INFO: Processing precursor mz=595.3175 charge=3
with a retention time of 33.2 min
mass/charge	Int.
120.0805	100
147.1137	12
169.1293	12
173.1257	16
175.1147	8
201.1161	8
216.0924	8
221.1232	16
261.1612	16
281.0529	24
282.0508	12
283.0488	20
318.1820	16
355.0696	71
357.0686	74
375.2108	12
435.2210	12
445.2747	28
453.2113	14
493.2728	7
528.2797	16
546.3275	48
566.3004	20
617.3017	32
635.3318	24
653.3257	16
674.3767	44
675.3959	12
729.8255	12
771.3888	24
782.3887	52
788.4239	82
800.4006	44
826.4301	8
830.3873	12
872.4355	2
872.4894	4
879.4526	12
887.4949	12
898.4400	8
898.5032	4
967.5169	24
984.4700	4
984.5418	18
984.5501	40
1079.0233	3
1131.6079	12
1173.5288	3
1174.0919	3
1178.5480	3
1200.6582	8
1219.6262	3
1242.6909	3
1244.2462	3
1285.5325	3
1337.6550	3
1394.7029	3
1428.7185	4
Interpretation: LGFTFSFPVNQTALNK [0.99]
Elemental formula: C84H126N20O23
Backbone bonds with an ion: 10 of 15
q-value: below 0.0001
Peak identities: 120.0805 = Imm-F, 788.4239 = y7, 782.3887 = b7-H2O, 546.3275 = y5, 674.3767 = y6, 800.4006 = b7, 984.5501 = y9, 445.2747 = y4, 967.5169 = y9-NH3, 771.3888 = y7-NH3, 566.3004 = b5, 318.1820 = b3, 653.3257 = b6, 453.2113 = int. GFTF, 1131.6079 = y10, 887.4949 = y8, 147.1137 = y1, 879.4526 = b8-H2O, 1200.6582 = y11-H2O

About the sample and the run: The sample: organism: Schwanniomyces etchellsii; strain: CECT 11406; material: yeast cells. Peptides were produced with trypsin as the protease. MS/MS acquired on TripleTOF 6600+.